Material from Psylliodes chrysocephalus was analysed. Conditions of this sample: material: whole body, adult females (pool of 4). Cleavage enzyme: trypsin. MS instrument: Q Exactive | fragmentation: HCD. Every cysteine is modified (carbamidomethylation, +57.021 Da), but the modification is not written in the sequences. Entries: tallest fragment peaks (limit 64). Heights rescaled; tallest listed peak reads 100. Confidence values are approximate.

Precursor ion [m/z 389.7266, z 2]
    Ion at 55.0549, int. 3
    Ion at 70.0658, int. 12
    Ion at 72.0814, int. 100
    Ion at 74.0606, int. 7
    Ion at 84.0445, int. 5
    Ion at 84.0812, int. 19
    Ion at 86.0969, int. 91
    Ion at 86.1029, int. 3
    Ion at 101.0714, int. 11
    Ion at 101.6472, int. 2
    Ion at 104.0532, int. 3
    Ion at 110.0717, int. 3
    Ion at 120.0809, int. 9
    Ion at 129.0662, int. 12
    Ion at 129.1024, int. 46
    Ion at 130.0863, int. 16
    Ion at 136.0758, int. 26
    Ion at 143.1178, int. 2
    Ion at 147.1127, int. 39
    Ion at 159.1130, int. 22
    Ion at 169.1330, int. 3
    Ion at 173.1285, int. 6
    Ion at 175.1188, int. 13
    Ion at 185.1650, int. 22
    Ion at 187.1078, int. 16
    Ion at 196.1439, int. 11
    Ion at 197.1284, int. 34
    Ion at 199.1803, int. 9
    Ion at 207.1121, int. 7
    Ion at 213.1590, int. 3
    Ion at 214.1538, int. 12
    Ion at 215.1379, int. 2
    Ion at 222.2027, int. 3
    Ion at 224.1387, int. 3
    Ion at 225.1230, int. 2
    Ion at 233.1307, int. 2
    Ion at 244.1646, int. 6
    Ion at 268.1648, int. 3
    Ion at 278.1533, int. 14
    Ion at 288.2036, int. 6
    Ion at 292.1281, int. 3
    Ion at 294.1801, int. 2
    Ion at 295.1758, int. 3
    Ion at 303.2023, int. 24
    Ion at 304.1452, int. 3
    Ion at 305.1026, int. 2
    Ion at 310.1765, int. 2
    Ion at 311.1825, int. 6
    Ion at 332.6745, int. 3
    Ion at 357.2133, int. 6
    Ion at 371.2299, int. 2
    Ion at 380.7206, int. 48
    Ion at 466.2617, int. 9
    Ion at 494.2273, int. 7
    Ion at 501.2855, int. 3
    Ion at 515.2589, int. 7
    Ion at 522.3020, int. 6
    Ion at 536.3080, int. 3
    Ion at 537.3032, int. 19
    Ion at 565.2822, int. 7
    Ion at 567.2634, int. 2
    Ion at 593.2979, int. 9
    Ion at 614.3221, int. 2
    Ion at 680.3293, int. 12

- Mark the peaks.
  147.11  y1
303.20  y3
466.26  y4
537.30  y5
129.10  y1-H2O
130.09  y1-NH3
224.14  b2-H2O
225.12  b2-NH3
295.18  b3-H2O
515.26  b5-H2O
614.32  b6-H2O
101.07  a1
214.15  a2
380.72  parent-H2O(2+)
292.13  internal AYG
72.08  Imm-V
84.04  Imm-Q-NH3
84.08  Imm-K-NH3
86.10  Imm-L/I
136.08  Imm-Y

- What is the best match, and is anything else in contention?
    QIAYGVK | 0.95